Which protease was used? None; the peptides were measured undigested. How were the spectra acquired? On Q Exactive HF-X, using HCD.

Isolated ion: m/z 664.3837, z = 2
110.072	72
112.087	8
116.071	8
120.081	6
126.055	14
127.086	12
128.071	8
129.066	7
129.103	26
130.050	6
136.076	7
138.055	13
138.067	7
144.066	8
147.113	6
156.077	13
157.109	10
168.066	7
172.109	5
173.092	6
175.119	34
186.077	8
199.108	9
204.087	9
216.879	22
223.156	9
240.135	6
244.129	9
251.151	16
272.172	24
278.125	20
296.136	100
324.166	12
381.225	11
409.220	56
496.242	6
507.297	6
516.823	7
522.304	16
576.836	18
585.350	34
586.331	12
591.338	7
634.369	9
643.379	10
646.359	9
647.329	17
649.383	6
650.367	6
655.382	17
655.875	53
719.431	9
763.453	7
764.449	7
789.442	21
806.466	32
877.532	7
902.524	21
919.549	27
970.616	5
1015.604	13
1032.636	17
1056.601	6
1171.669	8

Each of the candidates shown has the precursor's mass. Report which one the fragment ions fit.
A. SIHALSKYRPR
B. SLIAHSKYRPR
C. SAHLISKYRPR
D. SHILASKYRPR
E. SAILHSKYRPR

C, namely SAHLISKYRPR. b and y ions with a match: 9 for A, 7 for B, 13 for C, 7 for D and 8 for E.

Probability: 99%
Peaks accounted for: {"immonium H": 110.07, "immonium R-NH3": 112.09, "immonium Y": 136.08, "y1-H2O": 157.11, "y1": 175.12, "HL-CO internal": 223.16, "HL internal": 251.15, "y2": 272.17, "b3-H2O": 278.13, "b3": 296.14, "a4": 381.23, "b4": 409.22, "y8++": 516.82, "b5": 522.30, "y9-NH3++": 576.84, "y9++": 585.35, "y4": 591.34, "prec-H2O++": 655.38, "prec-NH3++": 655.88, "y5": 719.43, "y6-NH3": 789.44, "y6": 806.47, "y7-NH3": 902.52, "y7": 919.55, "y8-NH3": 1015.60, "y8": 1032.64, "b9": 1056.60}